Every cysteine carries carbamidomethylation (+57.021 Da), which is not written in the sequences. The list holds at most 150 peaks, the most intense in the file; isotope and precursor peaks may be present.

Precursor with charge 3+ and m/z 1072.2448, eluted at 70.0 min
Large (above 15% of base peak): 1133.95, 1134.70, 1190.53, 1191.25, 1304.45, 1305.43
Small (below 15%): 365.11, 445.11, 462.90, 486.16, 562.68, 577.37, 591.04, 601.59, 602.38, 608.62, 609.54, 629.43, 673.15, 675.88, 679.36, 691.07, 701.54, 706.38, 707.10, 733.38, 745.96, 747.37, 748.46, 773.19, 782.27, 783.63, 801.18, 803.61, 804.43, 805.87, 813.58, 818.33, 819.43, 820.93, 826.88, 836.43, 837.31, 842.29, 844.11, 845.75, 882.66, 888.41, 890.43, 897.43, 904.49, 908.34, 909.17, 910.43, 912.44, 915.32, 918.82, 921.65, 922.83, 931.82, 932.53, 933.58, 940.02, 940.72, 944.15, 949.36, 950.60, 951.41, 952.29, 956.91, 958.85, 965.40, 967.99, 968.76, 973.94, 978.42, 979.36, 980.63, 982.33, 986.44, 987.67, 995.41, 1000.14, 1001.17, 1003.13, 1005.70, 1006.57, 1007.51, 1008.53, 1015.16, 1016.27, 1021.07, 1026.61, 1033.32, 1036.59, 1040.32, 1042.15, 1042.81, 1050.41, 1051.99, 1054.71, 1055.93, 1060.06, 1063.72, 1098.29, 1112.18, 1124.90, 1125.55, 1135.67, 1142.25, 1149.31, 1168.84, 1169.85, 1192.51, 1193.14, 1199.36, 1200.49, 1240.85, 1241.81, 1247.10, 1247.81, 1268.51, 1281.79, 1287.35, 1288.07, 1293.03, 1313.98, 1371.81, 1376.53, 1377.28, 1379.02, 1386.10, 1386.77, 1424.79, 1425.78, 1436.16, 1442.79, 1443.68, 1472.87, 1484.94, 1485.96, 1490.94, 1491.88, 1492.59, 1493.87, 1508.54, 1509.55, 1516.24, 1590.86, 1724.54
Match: AQMNYDLIPAVIYTHPEIATVGKTEQALK (fairly high)
Elemental formula: C145H232N36O44S
Monoisotopic mass: 3213.6744 Da
Mass error: +11.9 ppm
Intensity explained: 30%
Bond coverage: 6 of 28
Peak annotations: y14 1484.94, y21 2+ 1133.95, y22 2+ 1190.53, y24 2+ 1304.45, y25 2+ 1386.10, y27 2+ 1508.54, b4 445.11, b7 836.43, b8 949.36, y12-H2O 1240.85, y26 2+ or b26 2+ 1442.79, y14 isotope 1485.96

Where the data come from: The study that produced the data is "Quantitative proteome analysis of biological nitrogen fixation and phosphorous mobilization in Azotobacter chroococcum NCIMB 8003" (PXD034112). Cells washed in phosphate buffer, sonicated, proteins precipitated with 2D Clean-Up kit, resuspended in urea buffer; label-free LC-MS/MS on Orbitrap Fusion. Sample conditions: organism: Azotobacter chroococcum; strain: NCIMB 8003; material: cells. The proteins were cleaved with trypsin. The mass spectrometer used was Orbitrap Fusion, with CID as the fragmentation method. Low-resolution MS/MS; allow 0.5 m/z on fragment masses.